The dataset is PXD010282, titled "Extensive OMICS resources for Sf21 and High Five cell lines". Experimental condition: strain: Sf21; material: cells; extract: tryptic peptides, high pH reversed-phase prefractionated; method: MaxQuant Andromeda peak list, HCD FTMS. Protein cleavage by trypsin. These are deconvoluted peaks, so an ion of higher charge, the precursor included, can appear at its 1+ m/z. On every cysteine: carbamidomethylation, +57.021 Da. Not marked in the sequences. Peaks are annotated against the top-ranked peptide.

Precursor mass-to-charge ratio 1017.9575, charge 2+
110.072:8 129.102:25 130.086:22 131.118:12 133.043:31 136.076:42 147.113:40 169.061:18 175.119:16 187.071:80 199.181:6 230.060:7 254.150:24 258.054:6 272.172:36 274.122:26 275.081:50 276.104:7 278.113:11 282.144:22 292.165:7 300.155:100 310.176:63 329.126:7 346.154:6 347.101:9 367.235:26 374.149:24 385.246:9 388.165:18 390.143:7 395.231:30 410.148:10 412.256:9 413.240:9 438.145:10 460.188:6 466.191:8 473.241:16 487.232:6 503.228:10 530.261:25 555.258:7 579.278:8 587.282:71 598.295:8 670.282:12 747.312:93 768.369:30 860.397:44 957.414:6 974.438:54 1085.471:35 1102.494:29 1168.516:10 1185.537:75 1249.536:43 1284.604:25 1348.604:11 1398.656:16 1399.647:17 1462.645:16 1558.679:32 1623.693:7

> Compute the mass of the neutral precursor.
Neutral mass: 2033.900 Da; formula: (m/z − 1.00728) × 2.

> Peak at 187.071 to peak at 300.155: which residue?
The gap comes to 113.084. The residue that fits is leucine or isoleucine (L/I), residue mass 113.084.

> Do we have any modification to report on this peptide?
Yes, oxidation on M8.

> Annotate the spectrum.
147.113,y1 +K
310.176,y2 +Y
473.241,y3 +Y
530.261,y4 +G
587.282,y5 +G
747.312,y6 +C
860.397,y7 +L
974.438,y8 +N
1102.494,y9 +Q
1249.536,y10 +M(+15.99)
1348.604,y11 +V
1462.645,y12 +N
187.071,b2 +EG
300.155,b3 +L
413.240,b4 +L
129.102,y1-H2O
130.086,y1-NH3
292.165,y2-H2O
957.414,y8-NH3
1085.471,y9-NH3
1185.537,y10-CH4SO
1284.604,y11-CH4SO
1558.679,y13-CH4SO
169.061,b2-H2O
282.144,b3-H2O
395.231,b4-H2O
555.258,b5-H2O
670.282,b6-NH3
768.369,b7-H2O
385.246,a4
274.122,LC internal
275.081,CN internal
278.113,GGY internal
374.149,CNV internal
388.165,LCN internal
390.143,M(+15.99)QN internal
438.145,CGGY internal
487.232,LCNV internal
503.228,M(+15.99)QNL internal
133.043,immonium C(cam)
136.076,immonium Y

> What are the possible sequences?
EGLLCNVM(+15.99)QNLCGGYYK
Reliability: very high, 99%

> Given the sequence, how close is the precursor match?
Computed m/z 1017.9577, giving -0.2 ppm error.

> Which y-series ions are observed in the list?
y1, y2, y3, y4, y5, y6, y7, y8, y9, y10, y11 and y12.